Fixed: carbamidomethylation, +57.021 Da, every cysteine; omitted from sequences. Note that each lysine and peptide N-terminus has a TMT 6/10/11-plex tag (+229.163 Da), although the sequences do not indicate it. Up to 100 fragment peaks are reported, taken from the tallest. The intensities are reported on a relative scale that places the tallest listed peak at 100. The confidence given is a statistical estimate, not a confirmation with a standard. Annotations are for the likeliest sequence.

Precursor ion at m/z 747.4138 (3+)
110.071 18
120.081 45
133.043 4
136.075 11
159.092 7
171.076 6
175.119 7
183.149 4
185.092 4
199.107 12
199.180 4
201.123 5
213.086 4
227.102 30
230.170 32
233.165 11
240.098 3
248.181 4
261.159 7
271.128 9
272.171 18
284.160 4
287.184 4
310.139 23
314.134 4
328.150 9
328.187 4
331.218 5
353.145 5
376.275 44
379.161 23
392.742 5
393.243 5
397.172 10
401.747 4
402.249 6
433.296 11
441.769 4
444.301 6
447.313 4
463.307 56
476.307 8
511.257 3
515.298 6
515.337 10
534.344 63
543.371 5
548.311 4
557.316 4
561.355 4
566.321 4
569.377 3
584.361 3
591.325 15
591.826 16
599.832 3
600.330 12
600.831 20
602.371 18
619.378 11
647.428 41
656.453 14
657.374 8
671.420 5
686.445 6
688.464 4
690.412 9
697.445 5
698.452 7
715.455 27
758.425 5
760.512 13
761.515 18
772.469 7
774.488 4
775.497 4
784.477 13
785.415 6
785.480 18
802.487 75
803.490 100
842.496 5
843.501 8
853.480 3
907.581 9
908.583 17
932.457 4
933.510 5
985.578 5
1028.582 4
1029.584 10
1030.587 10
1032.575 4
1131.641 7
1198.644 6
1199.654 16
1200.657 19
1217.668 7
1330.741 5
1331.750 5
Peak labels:
* 376.275 = y1 +K
* 433.296 = y2 +G
* 619.378 = y3 +W
* 690.412 = y4 +A
* 853.480 = y5 +Y
* 476.307 = b2 +VF
* 686.445 = b4 +PL
* 933.510 = b6 +SC
* 1032.575 = b7 +V
* 1131.641 = b8 +V
* 120.081 = imm F
* 133.043 = imm C(cam)
* 136.075 = imm Y
* 159.092 = imm W
* 230.170 = whole tag
ID: VFPLSCVVQQYAWGK (probable, 90%)
Monoisotopic mass: 2239.2229 Da
Explained intensity: 17%
Cleavages seen: 10 of 14
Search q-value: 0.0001
Protein: Mannose-6-phosphate isomerase (Mpi, Q924M7)
Location: 6-20
Taxon: Mus musculus
Order not shown by the fragments: V1-F2, P3-L4, S5-C6
Probable second peptide in the scan: TLASLSPETSLFIIASK [z=3] - b2 444.301, y2 463.307, b3 515.337, y3 534.344, b4 602.371, y4 647.428, b5 715.455, y5 760.512, b6 802.487, y6 907.581, b8 1028.582

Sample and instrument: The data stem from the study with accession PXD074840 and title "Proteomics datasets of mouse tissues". Sample from Mus musculus. Conditions of this sample: strain: C57BL/6N; sex: male and female mixed in TMT set. Digestion: trypsin. Setup: Orbitrap Exploris 240, HCD.